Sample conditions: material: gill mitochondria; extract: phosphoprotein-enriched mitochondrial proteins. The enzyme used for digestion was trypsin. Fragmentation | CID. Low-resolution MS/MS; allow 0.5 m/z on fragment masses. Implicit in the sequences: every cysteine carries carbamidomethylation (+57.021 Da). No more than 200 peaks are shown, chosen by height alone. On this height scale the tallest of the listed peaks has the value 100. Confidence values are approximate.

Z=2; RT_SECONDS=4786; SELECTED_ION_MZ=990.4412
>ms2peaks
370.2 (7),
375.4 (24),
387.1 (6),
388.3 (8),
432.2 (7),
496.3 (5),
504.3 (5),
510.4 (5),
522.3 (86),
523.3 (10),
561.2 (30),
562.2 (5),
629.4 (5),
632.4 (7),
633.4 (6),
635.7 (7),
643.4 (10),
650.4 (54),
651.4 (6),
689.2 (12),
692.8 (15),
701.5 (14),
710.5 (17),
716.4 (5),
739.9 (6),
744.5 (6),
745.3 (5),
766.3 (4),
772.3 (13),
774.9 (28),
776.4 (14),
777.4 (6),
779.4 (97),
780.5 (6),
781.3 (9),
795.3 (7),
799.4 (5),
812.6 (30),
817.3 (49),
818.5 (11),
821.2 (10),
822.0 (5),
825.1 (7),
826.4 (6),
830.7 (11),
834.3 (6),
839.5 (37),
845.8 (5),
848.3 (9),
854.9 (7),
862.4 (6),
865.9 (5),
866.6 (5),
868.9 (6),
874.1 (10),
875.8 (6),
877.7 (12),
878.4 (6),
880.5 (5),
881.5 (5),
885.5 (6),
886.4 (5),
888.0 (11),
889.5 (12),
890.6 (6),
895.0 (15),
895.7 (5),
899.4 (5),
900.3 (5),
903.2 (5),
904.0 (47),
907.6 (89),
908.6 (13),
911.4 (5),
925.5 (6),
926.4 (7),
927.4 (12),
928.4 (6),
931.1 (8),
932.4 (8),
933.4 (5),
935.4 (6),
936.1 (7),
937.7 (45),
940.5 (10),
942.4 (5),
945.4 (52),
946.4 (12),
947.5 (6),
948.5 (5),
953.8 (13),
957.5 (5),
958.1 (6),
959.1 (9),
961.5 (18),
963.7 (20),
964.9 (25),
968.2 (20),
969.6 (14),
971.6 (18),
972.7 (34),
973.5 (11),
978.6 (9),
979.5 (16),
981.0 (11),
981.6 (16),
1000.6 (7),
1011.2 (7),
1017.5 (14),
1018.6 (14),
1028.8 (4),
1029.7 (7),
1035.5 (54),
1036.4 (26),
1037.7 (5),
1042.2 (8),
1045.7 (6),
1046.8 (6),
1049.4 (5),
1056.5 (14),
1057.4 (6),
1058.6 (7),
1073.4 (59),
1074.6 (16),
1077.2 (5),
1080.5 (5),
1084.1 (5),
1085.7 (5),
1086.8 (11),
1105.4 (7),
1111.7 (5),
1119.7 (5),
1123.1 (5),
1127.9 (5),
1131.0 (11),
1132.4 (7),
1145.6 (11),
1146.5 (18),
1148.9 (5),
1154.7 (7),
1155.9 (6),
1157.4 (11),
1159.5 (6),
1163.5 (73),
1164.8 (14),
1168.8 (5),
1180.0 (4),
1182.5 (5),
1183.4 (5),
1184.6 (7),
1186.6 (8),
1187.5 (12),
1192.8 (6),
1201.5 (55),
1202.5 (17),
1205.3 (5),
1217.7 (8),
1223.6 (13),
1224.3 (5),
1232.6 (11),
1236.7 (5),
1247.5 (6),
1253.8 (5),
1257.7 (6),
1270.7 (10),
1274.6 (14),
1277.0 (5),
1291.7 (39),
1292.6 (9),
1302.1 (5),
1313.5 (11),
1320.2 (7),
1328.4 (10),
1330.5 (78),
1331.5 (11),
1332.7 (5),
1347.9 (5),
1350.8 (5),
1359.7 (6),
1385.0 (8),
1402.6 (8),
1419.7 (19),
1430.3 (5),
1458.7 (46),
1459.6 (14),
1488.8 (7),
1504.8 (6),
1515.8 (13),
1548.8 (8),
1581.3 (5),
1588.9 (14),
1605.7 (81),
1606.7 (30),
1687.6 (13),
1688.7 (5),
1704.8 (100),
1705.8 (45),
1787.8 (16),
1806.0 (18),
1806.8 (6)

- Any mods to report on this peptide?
  Yes, namely acetylation on the N-terminus.

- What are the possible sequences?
  - [+42.0106]-MEEEQQQQQEQFVTR	near certain, 99%

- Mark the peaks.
  375.4 y3+ | 522.3 y4+ | 650.4 y5+ | 779.4 y6+ | 907.6 y7+ | 1035.5 y8+ | 1163.5 y9+ | 1291.7 y10+ | 1419.7 y11+ | 710.5 y11++ | 1548.8 y12+ | 774.9 y12++ | 839.5 y13++ | 904.0 y14++ | 432.2 b3+ | 561.2 b4+ | 689.2 b5+ | 817.3 b6+ | 945.4 b7+ | 1073.4 b8+ | 1201.5 b9+ | 1330.5 b10+ | 1458.7 b11+ | 1605.7 b12+ | 1704.8 b13+ | 504.3 y4-H2O+ | 632.4 y5-H2O+ | 889.5 y7-H2O+ | 1018.6 y8-NH3+ | 1145.6 y9-H2O+ | 1274.6 y10-NH3+ | 927.4 b7-H2O+ | 1056.5 b8-NH3+ | 1183.4 b9-H2O+ | 1313.5 b10-NH3+ | 1787.8 b14-H2O+ | 981.6 precursor-H2O++ | 523.3 y4+ 13C | 562.2 b4+ 13C | 651.4 y5+ 13C | 780.5 y6+ 13C | 890.6 y7-H2O+ 13C | 908.6 y7+ 13C | 928.4 b7-H2O+ 13C | 946.4 b7+ 13C | 1036.4 y8+ 13C | 1057.4 b8-NH3+ 13C | 1202.5 b9+ 13C | 1292.6 y10+ 13C | 1331.5 b10+ 13C | 1459.6 b11+ 13C | 1606.7 b12+ 13C | 1705.8 b13+ 13C